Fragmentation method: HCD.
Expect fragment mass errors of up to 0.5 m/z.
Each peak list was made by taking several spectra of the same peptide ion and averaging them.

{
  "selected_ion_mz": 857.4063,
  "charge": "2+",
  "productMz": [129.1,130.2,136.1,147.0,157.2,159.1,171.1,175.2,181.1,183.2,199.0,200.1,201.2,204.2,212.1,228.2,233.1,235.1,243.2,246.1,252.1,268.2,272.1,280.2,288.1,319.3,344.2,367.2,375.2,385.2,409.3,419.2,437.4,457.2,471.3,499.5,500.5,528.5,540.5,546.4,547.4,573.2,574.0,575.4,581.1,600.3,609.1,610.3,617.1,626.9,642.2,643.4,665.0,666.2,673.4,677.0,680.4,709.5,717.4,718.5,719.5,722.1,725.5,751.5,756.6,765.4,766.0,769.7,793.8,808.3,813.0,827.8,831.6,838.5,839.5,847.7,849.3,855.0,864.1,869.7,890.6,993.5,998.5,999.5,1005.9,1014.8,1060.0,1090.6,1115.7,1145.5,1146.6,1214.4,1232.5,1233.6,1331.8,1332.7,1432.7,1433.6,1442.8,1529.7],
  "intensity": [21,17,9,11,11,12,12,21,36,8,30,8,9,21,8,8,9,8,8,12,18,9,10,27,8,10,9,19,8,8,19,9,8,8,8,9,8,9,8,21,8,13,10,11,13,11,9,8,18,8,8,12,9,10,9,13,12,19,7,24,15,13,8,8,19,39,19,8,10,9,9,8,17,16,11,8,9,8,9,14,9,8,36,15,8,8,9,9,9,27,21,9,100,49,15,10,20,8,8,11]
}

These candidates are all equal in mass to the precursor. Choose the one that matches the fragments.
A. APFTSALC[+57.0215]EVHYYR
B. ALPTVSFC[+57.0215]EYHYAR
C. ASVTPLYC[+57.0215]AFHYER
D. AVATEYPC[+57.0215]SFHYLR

Answer: B
Matches (b and y ions) = 2 for A, 18 for B, 5 for C and 4 for D.

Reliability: 99%
Ions assigned: 136.1 [Imm-Y]; 157.2 [a2 or y1-H2O]; 175.2 [y1]; 228.2 [y2-H2O]; 246.1 [y2]; 409.3 [y3]; 546.4 [y4]; 547.4 [y4 13C]; 617.1 [y9^2]; 709.5 [y5]; 765.4 [y12^2]; 838.5 [y6]; 998.5 [y7]; 999.5 [y7 13C]; 1145.5 [y8]; 1146.6 [y8 13C]; 1232.5 [y9]; 1233.6 [y9 13C]; 1331.8 [y10]; 1332.7 [y10 13C]; 1432.7 [y11]; 1433.6 [y11 13C]; 1529.7 [y12]